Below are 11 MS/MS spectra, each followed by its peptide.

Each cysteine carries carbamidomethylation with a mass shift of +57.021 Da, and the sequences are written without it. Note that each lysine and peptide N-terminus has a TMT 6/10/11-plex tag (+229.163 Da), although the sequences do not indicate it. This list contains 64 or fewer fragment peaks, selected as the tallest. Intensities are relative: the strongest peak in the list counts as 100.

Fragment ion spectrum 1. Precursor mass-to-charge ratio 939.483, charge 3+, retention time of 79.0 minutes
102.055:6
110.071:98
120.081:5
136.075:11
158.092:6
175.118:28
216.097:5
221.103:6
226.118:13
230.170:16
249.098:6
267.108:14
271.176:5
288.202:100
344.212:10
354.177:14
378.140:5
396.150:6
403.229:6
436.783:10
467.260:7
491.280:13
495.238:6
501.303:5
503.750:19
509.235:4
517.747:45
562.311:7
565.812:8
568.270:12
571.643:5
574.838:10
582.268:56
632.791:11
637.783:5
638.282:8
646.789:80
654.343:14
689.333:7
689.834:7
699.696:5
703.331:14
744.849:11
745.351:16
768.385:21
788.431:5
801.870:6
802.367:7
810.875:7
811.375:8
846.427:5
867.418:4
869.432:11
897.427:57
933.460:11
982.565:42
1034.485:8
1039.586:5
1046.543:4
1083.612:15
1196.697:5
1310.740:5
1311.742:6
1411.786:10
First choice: NFYNEHEEITNLTPQQLIDLR (confidence 99%)
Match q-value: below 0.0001 | Protein match: ATP-dependent RNA helicase DDX42 (Ddx42, Q810A7) | Position in protein: 216-236 | Protein's organism: Mus musculus | Precursor neutral mass: 2815.427 Da | Stretches of unproven order: P14-I18
Ions assigned:
  175.118 y1
  288.202 y2
  403.229 y3
  982.565 y8
  1083.612 y9
  1196.697 y10
  1310.740 y11
  1411.786 y12
  344.212 b1
  491.280 b2
  654.343 b3
  768.385 b4
  897.427 b5
  1034.485 b6
  517.747 b6^2
  582.268 b7^2
  646.789 b8^2
  703.331 b9^2
  810.875 b11^2
  867.418 b12^2
  158.092 y1-17
  271.176 y2-17
  509.235 b6-17^2
  637.783 b8-18^2
  638.282 b8-17^2
  744.849 b10-18^2
  801.870 b11-18^2
  802.367 b11-17^2
  869.432 a5
  216.097 int. TN
  226.118 int. PQ
  249.098 int. EH-18
  267.108 int. EH
  354.177 int. PQQ
  378.140 int. EHE-18
  396.150 int. EHE
  467.260 int. PQQL
  102.055 immonium E
  110.071 immonium H
  120.081 immonium F
  136.075 immonium Y
  230.170 intact tag
  745.351 b10-18^2 M+1
  811.375 b11^2 M+1
  1311.742 y11 M+1

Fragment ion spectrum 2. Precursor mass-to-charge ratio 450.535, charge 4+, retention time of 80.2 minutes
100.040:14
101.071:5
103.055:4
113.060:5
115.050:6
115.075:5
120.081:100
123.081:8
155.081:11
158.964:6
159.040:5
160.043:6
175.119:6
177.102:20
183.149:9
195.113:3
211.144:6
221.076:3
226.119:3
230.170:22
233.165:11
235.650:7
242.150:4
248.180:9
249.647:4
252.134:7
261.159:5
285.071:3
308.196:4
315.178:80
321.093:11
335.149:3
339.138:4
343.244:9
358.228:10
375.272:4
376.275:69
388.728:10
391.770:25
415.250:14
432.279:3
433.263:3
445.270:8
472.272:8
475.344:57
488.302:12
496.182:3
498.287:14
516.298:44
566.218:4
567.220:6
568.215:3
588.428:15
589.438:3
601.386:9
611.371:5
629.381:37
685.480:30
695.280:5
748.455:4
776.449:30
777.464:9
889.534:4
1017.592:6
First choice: QGTIFLAGPPLVK (confidence 99%)
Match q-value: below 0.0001 | Protein match: Methylcrotonoyl-CoA carboxylase beta chain, mitochondrial (Mccc2, Q3ULD5) | Position in protein: 236-248 | Protein's organism: Mus musculus | Precursor neutral mass: 1798.111 Da | Stretches of unproven order: A7-G8
Ions assigned:
  376.275 y1
  475.344 y2
  588.428 y3
  685.480 y4
  343.244 y4^2
  391.770 y5^2
  358.228 b1
  415.250 b2
  516.298 b3
  629.381 b4
  776.449 b5
  889.534 b6
  1017.592 b8
  498.287 b3-18
  611.371 b4-18
  488.302 a3
  601.386 a4
  748.455 a5
  155.081 int. GP
  183.149 int. PL-28
  195.113 int. PP
  211.144 int. PL
  226.119 int. AGP
  233.165 int. IF-28
  242.150 int. LAG
  252.134 int. GPP
  261.159 int. IF
  308.196 int. PPL
  101.071 immonium Q
  120.081 immonium F
  230.170 intact tag

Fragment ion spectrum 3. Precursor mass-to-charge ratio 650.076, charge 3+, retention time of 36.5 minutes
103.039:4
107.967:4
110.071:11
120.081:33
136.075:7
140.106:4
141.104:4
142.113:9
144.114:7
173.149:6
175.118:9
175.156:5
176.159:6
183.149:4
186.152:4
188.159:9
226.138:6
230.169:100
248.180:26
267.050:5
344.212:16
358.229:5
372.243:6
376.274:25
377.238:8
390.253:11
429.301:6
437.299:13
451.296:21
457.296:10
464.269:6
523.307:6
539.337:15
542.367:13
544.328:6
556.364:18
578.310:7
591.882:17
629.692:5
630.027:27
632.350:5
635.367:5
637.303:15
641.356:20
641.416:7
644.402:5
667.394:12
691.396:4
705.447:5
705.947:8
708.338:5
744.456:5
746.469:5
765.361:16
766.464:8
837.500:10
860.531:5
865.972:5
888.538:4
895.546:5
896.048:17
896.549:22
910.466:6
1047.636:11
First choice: NLSKPIAVQYK (confidence 99%)
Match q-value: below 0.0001 | Precursor neutral mass: 1947.206 Da | Stretches of unproven order: P5-I6
Ions assigned:
  376.274 y1
  539.337 y2
  667.394 y3
  766.464 y4
  837.500 y5
  1047.636 y7
  746.469 y9^2
  344.212 b1
  457.296 b2
  544.328 b3
  451.296 b4^2
  556.364 b6^2
  591.882 b7^2
  641.416 b8^2
  705.447 b9^2
  429.301 a2
  644.402 parent-17^3
  136.075 immonium Y
  230.169 intact tag
  705.947 b9^2 M+1

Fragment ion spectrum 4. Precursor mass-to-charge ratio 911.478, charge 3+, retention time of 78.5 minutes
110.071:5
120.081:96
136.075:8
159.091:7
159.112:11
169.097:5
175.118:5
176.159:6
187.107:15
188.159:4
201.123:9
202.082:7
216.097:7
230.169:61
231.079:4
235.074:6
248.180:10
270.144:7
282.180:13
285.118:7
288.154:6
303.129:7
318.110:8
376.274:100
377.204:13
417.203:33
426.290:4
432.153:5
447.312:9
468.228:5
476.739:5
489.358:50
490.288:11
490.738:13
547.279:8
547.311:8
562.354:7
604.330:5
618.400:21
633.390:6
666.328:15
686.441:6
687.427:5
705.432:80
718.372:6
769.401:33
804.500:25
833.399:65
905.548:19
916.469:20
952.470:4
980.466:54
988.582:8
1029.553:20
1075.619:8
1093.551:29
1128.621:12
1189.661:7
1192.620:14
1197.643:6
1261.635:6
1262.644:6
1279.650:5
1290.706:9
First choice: M(ox)LGGNDFLVSVTNSM(ox)TVSELK (confidence 99%)
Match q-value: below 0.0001 | Protein match: Ubiquitin-like protein ISG15 (Isg15, Q64339) | Position in protein: 9-29 | Protein's organism: Mus musculus | Precursor neutral mass: 2731.412 Da | Stretches of unproven order: V11-M15
Ions assigned:
  376.274 y1
  489.358 y2
  618.400 y3
  705.432 y4
  804.500 y5
  905.548 y6
  377.204 b1
  490.288 b2
  547.311 b3
  604.330 b4
  718.372 b5
  833.399 b6
  980.466 b7
  1093.551 b8
  1192.620 b9
  1279.650 b10
  687.427 y4-18
  988.582 y7-64
  1075.619 y8-64
  1189.661 y9-64
  1290.706 y10-64
  426.290 b2-64
  769.401 b6-64
  916.469 b7-64
  1029.553 b8-64
  1128.621 b9-64
  1261.635 b10-18
  952.470 a7
  159.112 int. VS-28
  169.097 int. VS-18
  187.107 int. VS
  201.123 int. VT
  202.082 int. NS
  216.097 int. TN
  235.074 int. SM(ox)
  270.144 int. SVT-18
  285.118 int. TNS-18
  288.154 int. SVT
  303.129 int. TNS
  120.081 immonium F
  230.169 intact tag
  1262.644 b10-18 M+1

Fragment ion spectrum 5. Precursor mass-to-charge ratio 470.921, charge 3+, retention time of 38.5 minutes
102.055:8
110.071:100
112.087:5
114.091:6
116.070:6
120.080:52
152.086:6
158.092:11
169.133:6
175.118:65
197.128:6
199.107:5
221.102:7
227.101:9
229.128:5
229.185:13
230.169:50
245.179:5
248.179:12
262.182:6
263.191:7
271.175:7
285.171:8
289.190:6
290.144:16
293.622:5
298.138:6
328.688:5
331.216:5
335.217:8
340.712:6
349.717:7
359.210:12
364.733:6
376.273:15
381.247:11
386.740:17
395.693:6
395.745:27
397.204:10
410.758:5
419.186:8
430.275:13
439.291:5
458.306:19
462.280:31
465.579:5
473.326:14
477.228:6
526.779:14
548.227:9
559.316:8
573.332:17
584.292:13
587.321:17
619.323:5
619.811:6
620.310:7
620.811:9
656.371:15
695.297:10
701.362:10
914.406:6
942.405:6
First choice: EIDNHDAVLR (confidence 99%)
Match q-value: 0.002 | Protein match: Beta-galactoside alpha-2,6-sialyltransferase 1 (St6gal1, Q64685) | Position in protein: 198-207 | Protein's organism: Mus musculus | Precursor neutral mass: 1409.741 Da | Stretches of unproven order: I2-D3, A7-L9
Ions assigned:
  175.118 y1
  458.306 y4
  573.332 y5
  526.779 y9^2
  359.210 b1
  587.321 b3
  701.362 b4
  477.228 b6^2
  158.092 y1-17
  271.175 y2-17
  331.216 a1
  102.055 immonium E
  110.071 immonium H
  112.087 immonium R-17
  230.169 intact tag

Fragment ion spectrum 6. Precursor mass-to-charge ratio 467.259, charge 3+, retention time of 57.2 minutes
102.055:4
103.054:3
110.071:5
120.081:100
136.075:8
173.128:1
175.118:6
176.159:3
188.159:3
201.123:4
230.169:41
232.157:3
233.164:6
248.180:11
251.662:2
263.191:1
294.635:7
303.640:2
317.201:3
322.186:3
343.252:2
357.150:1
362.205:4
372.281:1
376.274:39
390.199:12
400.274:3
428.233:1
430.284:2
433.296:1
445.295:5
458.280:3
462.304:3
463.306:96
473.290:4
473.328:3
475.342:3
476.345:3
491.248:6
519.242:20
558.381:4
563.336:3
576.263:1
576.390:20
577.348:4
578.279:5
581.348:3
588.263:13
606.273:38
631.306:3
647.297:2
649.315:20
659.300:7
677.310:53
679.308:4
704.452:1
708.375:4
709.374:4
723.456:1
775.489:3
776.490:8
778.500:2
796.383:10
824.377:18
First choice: CESAFLSK (confidence 99%)
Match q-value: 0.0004 | Protein match: Large ribosomal subunit protein eL24 (Rpl24, Q8BP67) | Position in protein: 36-43 | Protein's organism: Mus musculus | Precursor neutral mass: 1398.755 Da | Stretches of unproven order: none
Ions assigned:
  376.274 y1
  463.306 y2
  232.157 y2^2
  576.390 y3
  723.456 y4
  390.199 b1
  519.242 b2
  606.273 b3
  677.310 b4
  824.377 b5
  445.295 y2-18
  558.381 y3-18
  776.490 y5-18
  588.263 b3-18
  659.300 b4-18
  362.205 a1
  491.248 a2
  578.279 a3
  649.315 a4
  796.383 a5
  173.128 int. LS-28
  201.123 int. LS
  102.055 immonium E
  120.081 immonium F
  230.169 intact tag

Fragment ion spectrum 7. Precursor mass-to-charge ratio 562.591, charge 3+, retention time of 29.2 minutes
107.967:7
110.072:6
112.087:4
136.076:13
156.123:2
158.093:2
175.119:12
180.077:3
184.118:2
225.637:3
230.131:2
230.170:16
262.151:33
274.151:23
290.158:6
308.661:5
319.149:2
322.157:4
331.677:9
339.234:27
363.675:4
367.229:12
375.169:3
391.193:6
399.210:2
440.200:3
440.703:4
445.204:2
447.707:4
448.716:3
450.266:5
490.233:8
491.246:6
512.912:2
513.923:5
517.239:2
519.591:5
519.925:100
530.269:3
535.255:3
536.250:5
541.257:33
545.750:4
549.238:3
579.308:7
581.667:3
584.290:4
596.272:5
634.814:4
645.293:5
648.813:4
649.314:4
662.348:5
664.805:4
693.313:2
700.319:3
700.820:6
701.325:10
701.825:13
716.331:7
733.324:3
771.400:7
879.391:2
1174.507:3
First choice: HM(ox)EM(ox)YADRESR (confidence 99%)
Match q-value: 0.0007 | Protein match: Acetyl-CoA carboxylase 1 (Acaca, Q5SWU9) | Position in protein: 2103-2113 | Protein's organism: Mus musculus | Precursor neutral mass: 1684.751 Da | Stretches of unproven order: M2-E3, Y5-D7
Ions assigned:
  175.119 y1
  262.151 y2
  391.193 y3
  274.151 y4^2
  448.716 y7^2
  367.229 b1
  184.118 b1^2
  322.157 b3^2
  158.093 y1-17
  530.269 y4-17
  645.293 y5-17
  716.331 y6-17
  879.391 y7-17
  440.200 y7-17^2
  450.266 b2-64
  579.308 b3-64
  339.234 a1
  541.257 parent-64^3
  110.072 immonium H
  112.087 immonium R-17
  136.076 immonium Y
  230.170 intact tag
  440.703 y7-17^2 M+1

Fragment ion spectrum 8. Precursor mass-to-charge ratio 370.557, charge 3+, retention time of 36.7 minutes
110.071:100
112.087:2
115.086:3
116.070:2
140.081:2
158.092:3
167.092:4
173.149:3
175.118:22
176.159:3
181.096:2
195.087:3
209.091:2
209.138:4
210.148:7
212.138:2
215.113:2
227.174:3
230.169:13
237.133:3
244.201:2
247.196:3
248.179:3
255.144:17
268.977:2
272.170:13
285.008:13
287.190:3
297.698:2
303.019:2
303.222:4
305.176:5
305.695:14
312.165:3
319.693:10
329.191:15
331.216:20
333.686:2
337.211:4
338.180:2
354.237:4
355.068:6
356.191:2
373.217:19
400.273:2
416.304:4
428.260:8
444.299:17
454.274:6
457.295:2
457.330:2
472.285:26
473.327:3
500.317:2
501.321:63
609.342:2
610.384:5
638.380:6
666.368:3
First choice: TLGHVTPR (confidence 99%)
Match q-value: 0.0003 | Protein match: 5'-3' exoribonuclease 2 (Xrn2, Q9DBR1) | Position in protein: 817-824 | Protein's organism: Mus musculus | Precursor neutral mass: 1108.649 Da | Stretches of unproven order: none
Ions assigned:
  175.118 y1
  272.170 y2
  373.217 y3
  472.285 y4
  609.342 y5
  305.176 y5^2
  666.368 y6
  333.686 y6^2
  331.216 b1
  444.299 b2
  501.321 b3
  638.380 b4
  319.693 b4^2
  158.092 y1-17
  255.144 y2-17
  356.191 y3-17
  454.274 y4-18
  303.222 a1
  416.304 a2
  473.327 a3
  610.384 a4
  167.092 int. GH-28
  195.087 int. GH
  209.138 int. HV-28
  237.133 int. HV
  338.180 int. HVT
  110.071 immonium H
  112.087 immonium R-17
  230.169 intact tag

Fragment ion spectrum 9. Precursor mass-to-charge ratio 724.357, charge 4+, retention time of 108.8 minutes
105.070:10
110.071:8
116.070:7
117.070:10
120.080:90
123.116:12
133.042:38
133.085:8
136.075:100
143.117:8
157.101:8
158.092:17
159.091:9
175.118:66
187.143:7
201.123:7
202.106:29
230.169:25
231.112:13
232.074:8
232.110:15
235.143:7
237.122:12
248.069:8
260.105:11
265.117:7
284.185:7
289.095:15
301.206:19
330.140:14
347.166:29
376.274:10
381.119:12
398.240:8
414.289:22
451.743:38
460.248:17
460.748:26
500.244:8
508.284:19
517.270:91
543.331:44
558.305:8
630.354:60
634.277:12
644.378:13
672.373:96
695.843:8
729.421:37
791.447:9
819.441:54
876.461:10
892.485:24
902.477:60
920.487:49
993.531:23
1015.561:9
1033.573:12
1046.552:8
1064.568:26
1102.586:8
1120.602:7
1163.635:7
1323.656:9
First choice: AIEEFTLSCAGYCVATYVLGIGDR (confidence 99%)
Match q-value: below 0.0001 | Precursor neutral mass: 2893.399 Da | Stretches of unproven order: C9-Y12, G22-D23
Ions assigned:
  175.118 y1
  347.166 y3
  460.248 y4
  517.270 y5
  630.354 y6
  729.421 y7
  892.485 y8
  993.531 y9
  1064.568 y10
  1163.635 y11
  1323.656 y12
  301.206 b1
  414.289 b2
  543.331 b3
  672.373 b4
  819.441 b5
  920.487 b6
  1033.573 b7
  1120.602 b8
  158.092 y1-17
  330.140 y3-17
  500.244 y5-17
  1046.552 y10-18
  902.477 b6-18
  1015.561 b7-18
  1102.586 b8-18
  644.378 a4
  791.447 a5
  201.123 int. LS
  232.074 int. CA
  232.110 int. CV-28
  237.122 int. TY-28
  248.069 int. SC
  260.105 int. CV
  265.117 int. TY
  289.095 int. CAG
  381.119 int. GYC
  120.080 immonium F
  133.042 immonium C(cam)
  136.075 immonium Y
  230.169 intact tag

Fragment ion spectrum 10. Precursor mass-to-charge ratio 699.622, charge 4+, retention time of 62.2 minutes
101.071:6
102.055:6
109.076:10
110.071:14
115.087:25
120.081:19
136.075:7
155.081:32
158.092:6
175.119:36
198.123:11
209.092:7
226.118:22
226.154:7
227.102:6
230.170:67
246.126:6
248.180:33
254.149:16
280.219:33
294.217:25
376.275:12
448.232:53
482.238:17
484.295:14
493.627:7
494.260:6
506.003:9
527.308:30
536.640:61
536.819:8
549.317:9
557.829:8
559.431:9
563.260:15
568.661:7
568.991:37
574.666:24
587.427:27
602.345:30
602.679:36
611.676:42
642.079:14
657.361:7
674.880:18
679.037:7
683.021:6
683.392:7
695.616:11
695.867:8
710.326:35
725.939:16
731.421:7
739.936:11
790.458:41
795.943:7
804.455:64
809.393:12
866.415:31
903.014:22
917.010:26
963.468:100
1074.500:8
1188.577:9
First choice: KPCNRPPGLEPQPGVFDCLR (confidence 99%)
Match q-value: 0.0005 | Protein match: Tyrosine-protein kinase ZAP-70 (Zap70, P43404) | Position in protein: 100-119 | Protein's organism: Mus musculus | Precursor neutral mass: 2794.459 Da | Stretches of unproven order: P2-R5, P6-G8, C18-L19
Ions assigned:
  175.119 y1
  448.232 y3
  563.260 y4
  710.326 y5
  809.393 y6
  866.415 y7
  963.468 y8
  482.238 y8^2
  1188.577 y10
  587.427 b1
  294.217 b1^2
  557.829 b5^2
  683.392 b8^2
  739.936 b9^2
  493.627 b9^3
  804.455 b10^2
  536.640 b10^3
  568.991 b11^3
  917.010 b12^2
  611.676 b12^3
  158.092 y1-17
  1074.500 y9-17
  549.317 b5-17^2
  674.880 b8-17^2
  731.421 b9-17^2
  795.943 b10-17^2
  559.431 a1
  155.081 int. PG
  198.123 int. PQ-28
  209.092 int. EP-18
  226.118 int. PQ
  227.102 int. EP
  254.149 int. PGV
  494.260 int. PPGLE
  101.071 immonium Q
  102.055 immonium E
  120.081 immonium F
  230.170 intact tag

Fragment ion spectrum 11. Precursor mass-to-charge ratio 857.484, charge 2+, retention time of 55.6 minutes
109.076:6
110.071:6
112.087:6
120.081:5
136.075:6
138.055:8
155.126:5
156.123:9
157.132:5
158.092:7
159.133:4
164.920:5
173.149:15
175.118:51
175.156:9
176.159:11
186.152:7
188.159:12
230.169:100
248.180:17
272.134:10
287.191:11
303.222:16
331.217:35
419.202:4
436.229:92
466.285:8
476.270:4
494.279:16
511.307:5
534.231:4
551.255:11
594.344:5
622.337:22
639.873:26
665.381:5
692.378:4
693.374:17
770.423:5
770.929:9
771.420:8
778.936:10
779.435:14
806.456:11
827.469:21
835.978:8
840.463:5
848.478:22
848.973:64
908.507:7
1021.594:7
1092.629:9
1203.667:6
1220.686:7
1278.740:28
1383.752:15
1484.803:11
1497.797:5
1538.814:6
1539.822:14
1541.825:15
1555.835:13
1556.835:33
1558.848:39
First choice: TYQAIKDFNR (confidence 99%)
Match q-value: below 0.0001 | Protein match: Acetyl-CoA carboxylase 1 (Acaca, Q5SWU9) | Position in protein: 2025-2034 | Protein's organism: Mus musculus | Precursor neutral mass: 1712.953 Da | Stretches of unproven order: F8-N9
Ions assigned:
  175.118 y1
  436.229 y3
  551.255 y4
  908.507 y5
  1021.594 y6
  1092.629 y7
  1220.686 y8
  1383.752 y9
  692.378 y9^2
  331.217 b1
  494.279 b2
  622.337 b3
  693.374 b4
  806.456 b5
  1278.740 b7
  639.873 b7^2
  770.423 b9^2
  158.092 y1-17
  272.134 y2-17
  419.202 y3-17
  534.231 y4-17
  1203.667 y8-17
  476.270 b2-18
  303.222 a1
  466.285 a2
  594.344 a3
  665.381 a4
  848.478 parent-18^2
  848.973 parent-17^2
  112.087 immonium R-17
  120.081 immonium F
  136.075 immonium Y
  230.169 intact tag
  770.929 b9^2 M+1

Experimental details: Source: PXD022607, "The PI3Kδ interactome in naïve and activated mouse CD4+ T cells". Source organism: Mus musculus. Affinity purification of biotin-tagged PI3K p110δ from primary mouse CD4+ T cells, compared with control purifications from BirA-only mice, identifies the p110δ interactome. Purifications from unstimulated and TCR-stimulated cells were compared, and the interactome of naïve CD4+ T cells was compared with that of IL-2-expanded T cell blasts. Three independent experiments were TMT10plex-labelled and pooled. Sample conditions: material: CD4+ T cell blasts; extract: streptavidin affinity purification; mixed: p110δ-AviTag vs control pull-down, unstimulated vs TCR-stimulated. Protease: trypsin. Tandem mass spectra were obtained on Q Exactive Plus by means of HCD fragmentation.